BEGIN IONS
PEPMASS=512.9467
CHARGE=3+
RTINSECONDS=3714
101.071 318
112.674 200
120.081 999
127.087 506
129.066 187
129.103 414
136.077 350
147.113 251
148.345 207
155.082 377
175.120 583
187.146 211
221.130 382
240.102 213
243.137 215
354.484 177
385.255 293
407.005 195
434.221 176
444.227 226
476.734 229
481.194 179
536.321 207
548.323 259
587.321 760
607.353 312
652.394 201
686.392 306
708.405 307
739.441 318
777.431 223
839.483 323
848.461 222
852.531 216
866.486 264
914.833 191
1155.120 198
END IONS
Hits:
* GPAAFVQGTTATIFR: very strong, 99%
Mods: none
Calculated mass: 1535.8096 Da
Precursor error: +5.6 ppm
Explained intensity: 39%
From protein: Uncharacterized mitochondrial carrier YFR045W (YFR045W, P43617)
Position in protein: 179-193
Protein's organism: Saccharomyces cerevisiae
Measured neutral mass: 1535.818 Da
Order not shown by the fragments: G1-P2, A3-F5, V6-Q7, G8-T9, T12-F14
Labelled peaks: 101.071 [imm Q]; 120.081 [imm F]; 127.087 [a2]; 155.082 [b2]; 175.120 [y1]; 444.227 [b5]; 536.321 [y4]; 607.353 [y5]; 708.405 [y6]; 848.461 [y8-18]; 866.486 [y8]

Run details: Taxon: Saccharomyces cerevisiae. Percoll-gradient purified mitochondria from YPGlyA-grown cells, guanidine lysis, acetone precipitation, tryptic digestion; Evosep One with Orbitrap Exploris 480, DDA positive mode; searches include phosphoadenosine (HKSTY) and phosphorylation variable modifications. Experimental condition: material: mitochondria; genotype: fmp40 deletion; method: Orbitrap Exploris 480, DDA positive mode. The proteins underwent trypsin digestion. Precursor fragmentation: HCD.